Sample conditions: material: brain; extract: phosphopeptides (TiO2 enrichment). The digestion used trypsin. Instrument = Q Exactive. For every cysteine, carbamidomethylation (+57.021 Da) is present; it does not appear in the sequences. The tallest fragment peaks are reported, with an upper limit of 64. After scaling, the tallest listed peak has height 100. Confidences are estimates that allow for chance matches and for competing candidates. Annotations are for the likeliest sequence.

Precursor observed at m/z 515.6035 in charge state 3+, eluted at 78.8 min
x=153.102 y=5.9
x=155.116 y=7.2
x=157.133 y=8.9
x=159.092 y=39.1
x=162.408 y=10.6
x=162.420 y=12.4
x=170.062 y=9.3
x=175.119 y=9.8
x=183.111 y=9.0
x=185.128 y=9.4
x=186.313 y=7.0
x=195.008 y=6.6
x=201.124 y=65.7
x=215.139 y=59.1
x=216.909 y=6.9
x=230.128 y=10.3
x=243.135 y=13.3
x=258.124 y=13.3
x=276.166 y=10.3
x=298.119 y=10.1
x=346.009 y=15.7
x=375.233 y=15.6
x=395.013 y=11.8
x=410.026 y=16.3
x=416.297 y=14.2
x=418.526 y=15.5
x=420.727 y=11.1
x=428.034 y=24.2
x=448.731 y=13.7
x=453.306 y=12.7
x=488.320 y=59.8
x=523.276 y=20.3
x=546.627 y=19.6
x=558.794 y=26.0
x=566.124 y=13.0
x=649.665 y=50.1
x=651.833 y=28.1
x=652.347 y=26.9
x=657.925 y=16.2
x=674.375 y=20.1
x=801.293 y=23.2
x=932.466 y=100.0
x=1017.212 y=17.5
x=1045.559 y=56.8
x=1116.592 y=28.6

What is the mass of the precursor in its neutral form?
Result 1543.789 Da; calc: (m/z − 1.00728) × 3.

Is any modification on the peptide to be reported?
No.

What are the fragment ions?
157.13 is internal AI-CO, 159.09 is immonium W, 185.13 is internal AI, 215.14 is a2+, 230.13 is internal WA-CO, 243.14 is b2+, 258.12 is internal WA, 416.30 is y3+, 523.28 is y8++, 558.79 is y9++, 651.83 is y10++, 674.38 is y5+, 932.47 is y7+, 1045.56 is y8+, 1116.59 is y9+

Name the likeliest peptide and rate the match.
#1 LEWAIEEEELRK: 99%